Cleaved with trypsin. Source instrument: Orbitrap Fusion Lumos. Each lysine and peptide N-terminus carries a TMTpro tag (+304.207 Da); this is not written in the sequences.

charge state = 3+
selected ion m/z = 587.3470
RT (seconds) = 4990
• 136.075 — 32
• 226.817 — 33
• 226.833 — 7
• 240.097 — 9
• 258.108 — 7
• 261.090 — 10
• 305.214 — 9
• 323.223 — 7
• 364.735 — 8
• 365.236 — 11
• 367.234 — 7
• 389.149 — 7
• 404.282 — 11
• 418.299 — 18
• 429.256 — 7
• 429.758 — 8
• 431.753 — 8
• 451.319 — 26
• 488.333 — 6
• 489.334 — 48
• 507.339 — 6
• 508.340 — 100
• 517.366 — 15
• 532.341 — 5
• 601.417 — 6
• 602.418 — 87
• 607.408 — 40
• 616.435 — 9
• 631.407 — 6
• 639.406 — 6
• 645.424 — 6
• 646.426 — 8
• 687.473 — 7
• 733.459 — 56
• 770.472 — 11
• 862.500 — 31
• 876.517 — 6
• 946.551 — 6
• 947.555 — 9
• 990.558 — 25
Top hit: LAIMEQYVGK
Probability correct: 0.99
Also possible: none found
Mods: only the fixed ones
Chemical formula: C68[13C]14H136N14[15N]4O21S
Theoretical neutral mass: 1759.0199 Da
Precursor mass error: -0.4 ppm
Matched intensity: 71%
Neutral mass: 1759.019 Da
Stretches of unproven order: none
Peak annotations: 136.08 (Y immonium) | 240.10 (int(EQ-H2O)) | 258.11 (int(EQ)) | 261.09 (int(ME)) | 305.21 (tag ion) | 389.15 (int(MEQ)) | 418.30 (b1) | 451.32 (y1) | 489.33 (b2) | 508.34 (y2) | 602.42 (b3) | 607.41 (y3) | 733.46 (b4) | 770.47 (y4) | 862.50 (b5) | 990.56 (b6)